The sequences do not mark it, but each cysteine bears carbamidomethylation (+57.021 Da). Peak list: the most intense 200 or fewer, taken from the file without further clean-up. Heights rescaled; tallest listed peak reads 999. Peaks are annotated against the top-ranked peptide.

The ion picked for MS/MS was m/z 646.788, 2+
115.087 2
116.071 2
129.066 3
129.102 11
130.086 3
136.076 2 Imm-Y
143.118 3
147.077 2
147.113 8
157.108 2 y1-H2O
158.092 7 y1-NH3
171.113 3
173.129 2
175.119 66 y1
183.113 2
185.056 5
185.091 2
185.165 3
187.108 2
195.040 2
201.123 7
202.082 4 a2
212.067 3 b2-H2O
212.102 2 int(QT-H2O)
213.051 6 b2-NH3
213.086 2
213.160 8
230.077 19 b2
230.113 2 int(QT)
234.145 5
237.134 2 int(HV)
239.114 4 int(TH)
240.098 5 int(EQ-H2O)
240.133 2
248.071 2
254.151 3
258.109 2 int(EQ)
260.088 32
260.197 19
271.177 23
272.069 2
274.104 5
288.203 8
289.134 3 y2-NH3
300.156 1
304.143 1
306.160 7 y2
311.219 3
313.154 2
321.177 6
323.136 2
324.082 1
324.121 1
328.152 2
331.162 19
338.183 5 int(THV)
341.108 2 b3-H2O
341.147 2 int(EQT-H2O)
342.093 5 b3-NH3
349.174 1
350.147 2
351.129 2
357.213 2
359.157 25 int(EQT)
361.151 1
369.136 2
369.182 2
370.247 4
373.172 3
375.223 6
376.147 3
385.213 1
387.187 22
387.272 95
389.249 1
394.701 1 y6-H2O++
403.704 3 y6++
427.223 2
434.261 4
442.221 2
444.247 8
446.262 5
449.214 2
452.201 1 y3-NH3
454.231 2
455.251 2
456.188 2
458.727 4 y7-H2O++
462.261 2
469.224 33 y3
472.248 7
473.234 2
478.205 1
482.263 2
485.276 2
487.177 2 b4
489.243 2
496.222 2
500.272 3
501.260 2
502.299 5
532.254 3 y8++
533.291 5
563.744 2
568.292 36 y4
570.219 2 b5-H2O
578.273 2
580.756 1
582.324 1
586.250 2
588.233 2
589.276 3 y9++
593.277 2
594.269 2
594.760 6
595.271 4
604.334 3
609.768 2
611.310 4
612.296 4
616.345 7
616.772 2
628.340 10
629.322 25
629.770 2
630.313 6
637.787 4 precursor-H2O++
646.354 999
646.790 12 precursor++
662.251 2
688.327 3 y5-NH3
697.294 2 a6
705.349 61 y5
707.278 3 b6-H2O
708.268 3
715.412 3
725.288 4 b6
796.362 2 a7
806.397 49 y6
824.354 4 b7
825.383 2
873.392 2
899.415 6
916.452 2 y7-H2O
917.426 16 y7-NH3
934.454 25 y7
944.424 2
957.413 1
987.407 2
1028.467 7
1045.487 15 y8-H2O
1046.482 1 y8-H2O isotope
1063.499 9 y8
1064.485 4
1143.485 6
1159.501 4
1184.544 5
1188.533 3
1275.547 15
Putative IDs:
1. DNEQTHVYMR	99%
Intensity explained: 23%
Bonds covered: 9 of 9
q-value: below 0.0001
Observed mass: 1291.561 Da
Stretches of unproven order: none

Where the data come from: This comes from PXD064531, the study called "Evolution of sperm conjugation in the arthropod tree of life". Experimental condition: organism: Cuerna striata; material: spermatostyles (pooled from several males); extract: SDS-PAGE gel slice, in-gel tryptic digest; fraction: gel slice 2. Cleaved with trypsin. Instrument | Orbitrap Fusion Lumos.